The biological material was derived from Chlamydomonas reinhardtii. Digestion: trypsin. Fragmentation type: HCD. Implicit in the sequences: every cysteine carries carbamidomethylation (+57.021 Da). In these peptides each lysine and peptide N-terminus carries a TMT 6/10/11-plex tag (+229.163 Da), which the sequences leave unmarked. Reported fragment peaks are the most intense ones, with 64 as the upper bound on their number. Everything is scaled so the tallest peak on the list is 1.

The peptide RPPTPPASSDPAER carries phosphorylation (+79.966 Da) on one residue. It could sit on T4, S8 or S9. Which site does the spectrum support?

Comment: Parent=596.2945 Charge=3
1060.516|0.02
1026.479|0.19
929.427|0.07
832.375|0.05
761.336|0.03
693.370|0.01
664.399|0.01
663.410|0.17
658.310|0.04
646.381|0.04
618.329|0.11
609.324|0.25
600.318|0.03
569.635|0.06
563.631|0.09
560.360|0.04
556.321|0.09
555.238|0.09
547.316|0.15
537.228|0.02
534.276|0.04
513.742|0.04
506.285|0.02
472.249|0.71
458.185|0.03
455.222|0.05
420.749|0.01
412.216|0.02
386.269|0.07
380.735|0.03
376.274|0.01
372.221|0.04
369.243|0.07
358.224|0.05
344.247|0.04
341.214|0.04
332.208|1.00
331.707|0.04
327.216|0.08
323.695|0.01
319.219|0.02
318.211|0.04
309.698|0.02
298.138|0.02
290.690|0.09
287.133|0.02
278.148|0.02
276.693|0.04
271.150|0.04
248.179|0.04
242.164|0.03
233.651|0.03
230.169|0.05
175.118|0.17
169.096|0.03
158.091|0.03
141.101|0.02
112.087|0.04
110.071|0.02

T4 carries the modification: RPPT(ph)PPASSDPAER. Localization to T4 is in line with y8 at 832.375, y9 at 929.427 and y10 at 1026.479; localization to S8 is not. The modification must be on T4, not on S9, to fit y8 at 832.375, y9 at 929.427 and y10 at 1026.479.

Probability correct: 99%
Fragment ions: imm. R-NH3 at 112.087 | internal PA-CO at 141.101 | y1-NH3 at 158.091 | internal PA at 169.096 | y1 at 175.118 | cleaved tag at 230.169 | b2-NH3^2+ at 233.651 | b2^2+ at 242.164 | y2-NH3 at 287.133 | b3^2+ at 290.690 | internal PAE at 298.138 | b4-H3PO4^2+ at 332.208 | b5-H3PO4^2+ at 380.735 | b1 at 386.269 | y4-NH3 at 455.222 | internal PASSD at 458.185 | y4 at 472.249 | y10^2+ at 513.742 | internal PPASSD at 555.238 | parent-H3PO4^3+ at 563.631 | b10-H3PO4^2+ at 609.324 | b10^2+ at 658.310 | b4-H3PO4 at 663.410 | b12-H3PO4^2+ at 693.370 | y7 at 761.336 | y8 at 832.375 | y9 at 929.427 | y10 at 1026.479